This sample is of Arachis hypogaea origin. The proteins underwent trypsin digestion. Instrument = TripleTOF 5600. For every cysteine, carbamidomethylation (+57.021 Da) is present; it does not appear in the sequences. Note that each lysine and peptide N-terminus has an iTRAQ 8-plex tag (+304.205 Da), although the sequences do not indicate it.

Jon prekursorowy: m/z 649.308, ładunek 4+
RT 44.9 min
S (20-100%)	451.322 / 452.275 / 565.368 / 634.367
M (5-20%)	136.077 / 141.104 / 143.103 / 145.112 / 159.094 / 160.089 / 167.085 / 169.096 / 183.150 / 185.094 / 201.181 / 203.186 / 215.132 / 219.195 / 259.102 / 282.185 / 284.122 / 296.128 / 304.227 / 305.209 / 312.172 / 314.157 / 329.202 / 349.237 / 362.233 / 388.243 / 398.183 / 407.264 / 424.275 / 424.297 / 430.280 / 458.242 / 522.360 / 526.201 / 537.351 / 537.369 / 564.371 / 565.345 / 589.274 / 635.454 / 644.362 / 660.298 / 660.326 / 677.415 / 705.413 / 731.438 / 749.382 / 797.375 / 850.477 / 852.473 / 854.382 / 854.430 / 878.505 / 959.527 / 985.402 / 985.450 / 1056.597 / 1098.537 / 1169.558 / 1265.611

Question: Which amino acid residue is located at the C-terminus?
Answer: Arginine [R].

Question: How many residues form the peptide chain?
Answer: Residue count: 21.

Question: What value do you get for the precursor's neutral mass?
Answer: 2593.203 Da, i.e. (m/z − 1.00728) × 4.

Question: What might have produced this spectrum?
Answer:
  FLPSEFGMDPALMGHAMEPGR (99%)

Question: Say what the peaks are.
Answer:
int PAL 282.185
y3-NH3+ 312.172
b1+ 452.275
y4+ 458.242
a2+ 537.369
b2+ 565.368
y5+ 589.274
y6+ 660.326
b4-H2O+ 731.438
y7+ 797.375
y8+ 854.382
b5+ 878.505
y9+ 985.450
y10+ 1098.537
y11+ 1169.558

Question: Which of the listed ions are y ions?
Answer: y4, y5, y6, y7, y8, y9, y10 and y11.

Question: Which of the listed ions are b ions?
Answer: b1, b2 and b5.